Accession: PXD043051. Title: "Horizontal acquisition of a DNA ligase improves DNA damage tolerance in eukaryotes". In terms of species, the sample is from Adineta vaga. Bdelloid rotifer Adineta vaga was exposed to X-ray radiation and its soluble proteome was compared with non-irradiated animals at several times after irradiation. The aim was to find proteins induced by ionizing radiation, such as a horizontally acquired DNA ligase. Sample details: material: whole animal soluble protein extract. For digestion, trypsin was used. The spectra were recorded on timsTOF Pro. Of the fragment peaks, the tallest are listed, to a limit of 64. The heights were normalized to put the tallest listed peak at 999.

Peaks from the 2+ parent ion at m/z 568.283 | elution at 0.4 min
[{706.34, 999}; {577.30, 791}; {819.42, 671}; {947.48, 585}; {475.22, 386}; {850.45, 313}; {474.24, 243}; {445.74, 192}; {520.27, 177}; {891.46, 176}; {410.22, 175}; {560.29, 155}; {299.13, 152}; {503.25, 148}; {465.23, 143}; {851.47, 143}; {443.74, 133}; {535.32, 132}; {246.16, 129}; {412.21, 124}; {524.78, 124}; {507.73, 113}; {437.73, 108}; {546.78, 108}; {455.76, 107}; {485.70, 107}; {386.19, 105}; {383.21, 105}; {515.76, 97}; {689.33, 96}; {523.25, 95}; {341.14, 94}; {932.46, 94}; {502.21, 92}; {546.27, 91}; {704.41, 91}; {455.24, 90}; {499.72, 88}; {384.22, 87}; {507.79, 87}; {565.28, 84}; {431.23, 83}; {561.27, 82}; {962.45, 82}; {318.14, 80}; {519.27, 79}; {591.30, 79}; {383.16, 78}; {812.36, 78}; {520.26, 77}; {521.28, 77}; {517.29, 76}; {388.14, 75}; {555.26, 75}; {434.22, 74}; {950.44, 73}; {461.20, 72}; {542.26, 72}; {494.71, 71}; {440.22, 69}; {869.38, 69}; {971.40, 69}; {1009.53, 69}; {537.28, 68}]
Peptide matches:
1) STGALEGHHAR	99%
Calculated mass: 1134.5530 Da
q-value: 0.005
Specificity: one end was not made by the enzyme
Peaks accounted for: {"y6": 706.34, "y5": 577.30, "y7": 819.42, "y9": 947.48, "y9²⁺": 474.24, "y8²⁺": 445.74, "y4": 520.27, "y7²⁺": 410.22, "b4-H2O": 299.13, "y4-NH3": 503.25, "y9-H2O²⁺": 465.23, "y2": 246.16, "b5-H2O": 412.21, "y3": 383.21, "y10-H2O²⁺": 515.76}